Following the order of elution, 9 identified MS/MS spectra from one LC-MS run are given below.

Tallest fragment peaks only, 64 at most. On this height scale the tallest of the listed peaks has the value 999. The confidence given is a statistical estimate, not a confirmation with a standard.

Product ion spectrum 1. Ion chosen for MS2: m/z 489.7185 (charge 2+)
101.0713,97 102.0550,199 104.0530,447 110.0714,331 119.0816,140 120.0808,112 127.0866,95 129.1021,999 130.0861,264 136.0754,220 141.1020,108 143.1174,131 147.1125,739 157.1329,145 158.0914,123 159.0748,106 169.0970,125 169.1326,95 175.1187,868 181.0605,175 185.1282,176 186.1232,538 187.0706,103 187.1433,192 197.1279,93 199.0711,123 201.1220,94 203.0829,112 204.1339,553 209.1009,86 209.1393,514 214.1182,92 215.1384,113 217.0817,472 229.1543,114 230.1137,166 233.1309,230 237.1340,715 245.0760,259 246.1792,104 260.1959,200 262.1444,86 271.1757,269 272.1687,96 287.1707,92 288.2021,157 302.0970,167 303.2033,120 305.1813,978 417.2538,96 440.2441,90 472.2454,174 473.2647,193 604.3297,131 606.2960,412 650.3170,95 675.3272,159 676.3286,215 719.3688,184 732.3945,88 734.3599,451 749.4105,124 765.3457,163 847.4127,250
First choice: DEGASC(+57.02)LAR
Conf.: highly likely, 95%
Modified residues: carbamidomethylation on C6
Order not shown by the fragments: D1-E2, S5-A8
Fragment assignments: 102.0550 is immonium E | 158.0914 is y1-17 | 175.1187 is y1 | 217.0817 is a2 | 245.0760 is b2 | 302.0970 is b3 | 606.2960 is y5 | 734.3599 is y7

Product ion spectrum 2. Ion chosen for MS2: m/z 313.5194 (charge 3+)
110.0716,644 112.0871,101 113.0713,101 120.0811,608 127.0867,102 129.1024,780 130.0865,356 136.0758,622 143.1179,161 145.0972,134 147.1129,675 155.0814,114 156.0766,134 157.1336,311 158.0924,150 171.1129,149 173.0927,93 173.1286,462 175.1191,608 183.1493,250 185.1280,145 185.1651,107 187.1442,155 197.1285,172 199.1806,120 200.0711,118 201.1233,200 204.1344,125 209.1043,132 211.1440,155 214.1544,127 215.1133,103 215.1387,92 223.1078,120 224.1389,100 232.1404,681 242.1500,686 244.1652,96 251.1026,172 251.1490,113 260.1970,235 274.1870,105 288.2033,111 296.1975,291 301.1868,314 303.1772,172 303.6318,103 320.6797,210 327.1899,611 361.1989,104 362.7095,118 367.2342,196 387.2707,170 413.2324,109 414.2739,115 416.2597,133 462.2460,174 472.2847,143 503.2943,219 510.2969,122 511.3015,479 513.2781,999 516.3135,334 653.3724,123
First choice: LTAHEVLR
Conf.: almost certain, 99%
Modified residues: none
Order not shown by the fragments: none
Fragment assignments: 110.0716 is immonium H | 112.0871 is immonium R-17 | 158.0924 is y1-17 | 175.1191 is y1 | 187.1442 is a2 | 197.1285 is b2-18 | 215.1387 is b2 | 288.2033 is y2 | 327.1899 is y5^2 | 362.7095 is y6^2 | 387.2707 is y3 | 413.2324 is y7^2 | 516.3135 is y4 | 653.3724 is y5

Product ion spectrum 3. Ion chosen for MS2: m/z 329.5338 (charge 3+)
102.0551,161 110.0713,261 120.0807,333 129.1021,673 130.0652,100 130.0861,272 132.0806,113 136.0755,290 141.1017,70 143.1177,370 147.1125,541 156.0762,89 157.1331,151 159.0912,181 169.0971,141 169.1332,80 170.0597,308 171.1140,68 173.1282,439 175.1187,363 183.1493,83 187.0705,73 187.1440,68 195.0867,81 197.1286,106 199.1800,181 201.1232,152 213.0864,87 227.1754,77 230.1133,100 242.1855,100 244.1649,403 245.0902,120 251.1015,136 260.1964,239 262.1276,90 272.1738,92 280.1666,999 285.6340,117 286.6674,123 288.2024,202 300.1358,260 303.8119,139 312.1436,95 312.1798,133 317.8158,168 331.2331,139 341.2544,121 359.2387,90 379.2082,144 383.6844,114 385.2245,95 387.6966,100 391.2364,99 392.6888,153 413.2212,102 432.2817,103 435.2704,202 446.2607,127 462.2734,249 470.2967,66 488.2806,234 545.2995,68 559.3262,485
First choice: KLVEADALK
Conf.: highly likely, 90%
Modified residues: none
Order not shown by the fragments: K1-L2
Fragment assignments: 102.0551 is immonium E | 129.1021 is y1-18 | 130.0861 is y1-17 | 147.1125 is y1 | 242.1855 is b2 | 260.1964 is y2 | 331.2331 is y3 | 341.2544 is b3 | 446.2607 is y4 | 470.2967 is b4

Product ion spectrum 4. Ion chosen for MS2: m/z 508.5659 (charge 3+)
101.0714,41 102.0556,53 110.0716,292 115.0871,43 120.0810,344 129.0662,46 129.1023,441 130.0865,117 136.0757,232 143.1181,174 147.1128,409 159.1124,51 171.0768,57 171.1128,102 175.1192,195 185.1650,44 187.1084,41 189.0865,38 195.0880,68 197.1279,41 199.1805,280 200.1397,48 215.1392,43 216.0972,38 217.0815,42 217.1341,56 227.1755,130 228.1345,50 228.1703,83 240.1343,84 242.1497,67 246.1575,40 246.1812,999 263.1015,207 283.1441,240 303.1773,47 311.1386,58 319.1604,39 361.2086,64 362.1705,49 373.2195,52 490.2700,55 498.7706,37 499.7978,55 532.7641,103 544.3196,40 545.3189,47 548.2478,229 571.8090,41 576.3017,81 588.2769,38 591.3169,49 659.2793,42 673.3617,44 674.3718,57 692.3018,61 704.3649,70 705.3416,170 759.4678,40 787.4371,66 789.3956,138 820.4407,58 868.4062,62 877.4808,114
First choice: TDNEPFKEEMQR
Conf.: highly likely, 90%
Modified residues: none
Order not shown by the fragments: T1-D2, N3-E4, P5-K7, E8-M10
Fragment assignments: 101.0714 is immonium Q | 102.0556 is immonium E | 120.0810 is immonium F | 175.1192 is y1 | 189.0865 is a2 | 217.0815 is b2 | 303.1773 is y2 | 532.7641 is y8^2 | 588.2769 is y9-18^2 | 692.3018 is y5

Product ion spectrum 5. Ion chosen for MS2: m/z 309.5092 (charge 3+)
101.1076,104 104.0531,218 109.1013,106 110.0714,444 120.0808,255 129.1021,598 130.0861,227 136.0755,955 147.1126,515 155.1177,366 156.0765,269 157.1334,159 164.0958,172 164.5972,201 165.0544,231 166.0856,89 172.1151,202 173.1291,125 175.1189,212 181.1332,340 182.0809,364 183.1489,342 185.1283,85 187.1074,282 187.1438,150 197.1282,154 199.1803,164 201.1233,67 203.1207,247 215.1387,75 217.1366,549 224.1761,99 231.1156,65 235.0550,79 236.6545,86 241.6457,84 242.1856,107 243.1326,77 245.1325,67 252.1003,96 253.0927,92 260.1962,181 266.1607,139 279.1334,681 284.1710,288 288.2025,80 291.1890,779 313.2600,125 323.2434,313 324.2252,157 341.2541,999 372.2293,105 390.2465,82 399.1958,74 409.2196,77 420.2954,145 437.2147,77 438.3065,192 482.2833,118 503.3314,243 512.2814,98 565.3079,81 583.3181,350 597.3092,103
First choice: VMIALDHK
Conf.: almost certain, 99%
Modified residues: none
Order not shown by the fragments: V1-M2
Fragment assignments: 101.1076 is immonium K | 104.0531 is immonium M | 110.0714 is immonium H | 129.1021 is y1-18 | 130.0861 is y1-17 | 147.1126 is y1 | 203.1207 is a2 | 231.1156 is b2 | 266.1607 is y2-18 | 284.1710 is y2 | 399.1958 is y3 | 512.2814 is y4 | 565.3079 is y5-18 | 583.3181 is y5

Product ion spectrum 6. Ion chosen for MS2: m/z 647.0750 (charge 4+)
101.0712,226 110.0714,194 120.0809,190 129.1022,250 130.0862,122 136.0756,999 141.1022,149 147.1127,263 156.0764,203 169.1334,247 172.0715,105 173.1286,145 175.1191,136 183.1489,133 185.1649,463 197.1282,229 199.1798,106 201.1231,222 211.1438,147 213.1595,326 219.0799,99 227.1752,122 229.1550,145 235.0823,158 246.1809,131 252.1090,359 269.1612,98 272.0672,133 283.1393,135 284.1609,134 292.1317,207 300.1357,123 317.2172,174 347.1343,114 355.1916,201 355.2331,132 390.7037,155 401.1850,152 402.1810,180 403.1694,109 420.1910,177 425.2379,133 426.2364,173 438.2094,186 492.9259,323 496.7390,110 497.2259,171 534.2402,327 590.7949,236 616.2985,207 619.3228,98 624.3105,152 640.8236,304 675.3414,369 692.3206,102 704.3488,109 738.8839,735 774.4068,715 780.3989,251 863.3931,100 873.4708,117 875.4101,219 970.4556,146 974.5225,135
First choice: NHPGQIGNGYAPVLDC(+57.02)HTSHIAVK
Conf.: highly likely, 90%
Modified residues: carbamidomethylation on C16
Order not shown by the fragments: N1-H2, P3-Q5, I6-G7, N8-G9, P12-V13, L14-I21
Fragment assignments: 101.0712 is immonium Q | 110.0714 is immonium H | 129.1022 is y1-18 | 130.0862 is y1-17 | 136.0756 is immonium Y | 147.1127 is y1 | 169.1334 is int(PV-28) | 172.0715 is int(GN) | 185.1649 is int(VL-28) | 197.1282 is int(PV) | 213.1595 is int(VL) | 229.1550 is y2-17 | 235.0823 is b2-17 | 246.1809 is y2 | 252.1090 is b2 | 283.1393 is int(PGQ) | 317.2172 is y3 | 401.1850 is b8-17^2 | 425.2379 is int(PVLD) | 438.2094 is b9^2 | 492.9259 is y13^3 | 534.2402 is b5 | 640.8236 is y11^2 | 704.3488 is b7 | 738.8839 is y13^2 | 774.4068 is y14^2 | 875.4101 is b9

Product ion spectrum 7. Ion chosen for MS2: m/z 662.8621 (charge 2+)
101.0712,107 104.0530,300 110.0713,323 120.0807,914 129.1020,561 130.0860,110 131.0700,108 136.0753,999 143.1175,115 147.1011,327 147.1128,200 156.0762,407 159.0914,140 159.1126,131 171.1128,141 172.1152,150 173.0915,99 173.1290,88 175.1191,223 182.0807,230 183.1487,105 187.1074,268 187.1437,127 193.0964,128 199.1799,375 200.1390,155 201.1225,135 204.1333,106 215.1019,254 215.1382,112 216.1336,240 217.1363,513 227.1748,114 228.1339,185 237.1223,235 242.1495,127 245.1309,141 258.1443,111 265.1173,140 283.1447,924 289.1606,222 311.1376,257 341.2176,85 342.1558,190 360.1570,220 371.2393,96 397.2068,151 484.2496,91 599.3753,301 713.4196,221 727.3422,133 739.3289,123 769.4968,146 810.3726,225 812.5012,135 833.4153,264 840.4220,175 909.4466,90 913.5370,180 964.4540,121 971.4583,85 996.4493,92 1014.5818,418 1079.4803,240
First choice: FYTTVNPLLEK
Conf.: almost certain, 99%
Modified residues: none
Order not shown by the fragments: F1-Y2, T4-V5, P7-E10
Fragment assignments: 120.0807 is immonium F | 129.1020 is y1-18 | 130.0860 is y1-17 | 136.0753 is immonium Y | 147.1128 is y1 | 258.1443 is y2-18 | 283.1447 is a2 | 311.1376 is b2 | 599.3753 is y5 | 713.4196 is y6 | 913.5370 is y8 | 1014.5818 is y9

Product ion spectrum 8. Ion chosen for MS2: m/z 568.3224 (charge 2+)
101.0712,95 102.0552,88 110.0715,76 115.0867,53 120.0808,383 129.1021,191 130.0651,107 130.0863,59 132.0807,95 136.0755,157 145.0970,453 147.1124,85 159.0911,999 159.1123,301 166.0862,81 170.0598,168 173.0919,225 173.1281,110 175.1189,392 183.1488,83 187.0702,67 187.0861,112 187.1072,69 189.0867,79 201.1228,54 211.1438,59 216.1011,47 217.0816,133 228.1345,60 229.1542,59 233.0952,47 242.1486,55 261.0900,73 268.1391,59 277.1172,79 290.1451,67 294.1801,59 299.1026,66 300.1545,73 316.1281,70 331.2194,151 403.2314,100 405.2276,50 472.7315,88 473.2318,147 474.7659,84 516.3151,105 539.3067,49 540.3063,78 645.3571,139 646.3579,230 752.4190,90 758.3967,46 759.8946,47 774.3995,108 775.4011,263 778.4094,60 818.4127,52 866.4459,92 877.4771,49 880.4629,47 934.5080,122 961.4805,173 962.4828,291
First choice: AALQYLESLK
Conf.: highly likely, 90%
Modified residues: none
Order not shown by the fragments: A1-L3, Y5-L9
Fragment assignments: 101.0712 is immonium Q | 102.0552 is immonium E | 115.0867 is a2 | 129.1021 is y1-18 | 130.0863 is y1-17 | 136.0755 is immonium Y | 147.1124 is y1 | 752.4190 is y6 | 880.4629 is y7
Apparently also in the isolation window: TAWEELIDR [z=2] - 173.0919 is b2 | 175.1189 is y1 | 290.1451 is y2 | 403.2314 is y3 | 516.3151 is y4 | 645.3571 is y5 | 774.3995 is y6

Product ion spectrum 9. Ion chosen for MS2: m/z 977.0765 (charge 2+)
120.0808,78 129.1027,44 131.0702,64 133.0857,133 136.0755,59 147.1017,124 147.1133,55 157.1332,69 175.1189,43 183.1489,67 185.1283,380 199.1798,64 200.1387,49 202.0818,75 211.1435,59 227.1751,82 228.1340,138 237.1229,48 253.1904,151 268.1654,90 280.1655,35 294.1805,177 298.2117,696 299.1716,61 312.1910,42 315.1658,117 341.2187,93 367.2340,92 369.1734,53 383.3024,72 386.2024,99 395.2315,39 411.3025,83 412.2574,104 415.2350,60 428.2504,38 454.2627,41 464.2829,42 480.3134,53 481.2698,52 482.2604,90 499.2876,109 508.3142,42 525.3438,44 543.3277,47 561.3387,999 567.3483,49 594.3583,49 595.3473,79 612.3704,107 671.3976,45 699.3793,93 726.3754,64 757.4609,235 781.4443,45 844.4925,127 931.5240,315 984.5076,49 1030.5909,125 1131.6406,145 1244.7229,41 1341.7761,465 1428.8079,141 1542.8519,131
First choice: LAILNSPLTVSSPVPGLFK
Conf.: almost certain, 99%
Modified residues: none
Order not shown by the fragments: L1-A2, P13-V14, G16-L17
Fragment assignments: 120.0808 is immonium F | 129.1027 is y1-18 | 147.1133 is y1 | 157.1332 is a2 | 183.1489 is int(PL-28) | 185.1283 is b2 | 199.1798 is int(IL-28) | 200.1387 is int(LN-28) | 202.0818 is int(NS) | 211.1435 is int(PL) | 227.1751 is int(IL) | 228.1340 is int(LN) | 268.1654 is int(PGL) | 294.1805 is y2 | 298.2117 is b3 | 312.1910 is int(PLT) | 315.1658 is int(LNS) | 341.2187 is int(ILN) | 367.2340 is int(VPGL) | 412.2574 is int(AILN) | 415.2350 is int(PGLF) | 428.2504 is int(ILNS) | 464.2829 is y4 | 508.3142 is b5-17 | 525.3438 is b5 | 561.3387 is y5 | 594.3583 is b6-18 | 595.3473 is b6-17 | 612.3704 is b6 | 671.3976 is y13^2 | 757.4609 is y7 | 844.4925 is y8 | 931.5240 is y9 | 1030.5909 is y10 | 1131.6406 is y11 | 1244.7229 is y12 | 1341.7761 is y13 | 1428.8079 is y14 | 1542.8519 is y15

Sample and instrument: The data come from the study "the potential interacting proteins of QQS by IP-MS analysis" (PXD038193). The sample was prepared from Arabidopsis thaliana. The study looks for proteins that interact with QQS in Arabidopsis anthers at flower stages 12-15. Anthers from plants overexpressing tagged QQS (35S:QQS-Flag or 35S:QQS-GFP) and from wild type were immunoprecipitated with anti-FLAG or anti-GFP and analysed by MS. Wild type serves as the background control for each tag. Anthers at flower stages 12-15 were collected; proteins were immunoprecipitated via the FLAG or GFP tag and analysed by LC-MS/MS on an LTQ instrument. Proteins were cut into peptides with trypsin. Fragmentation was carried out by HCD, with LTQ as the instrument.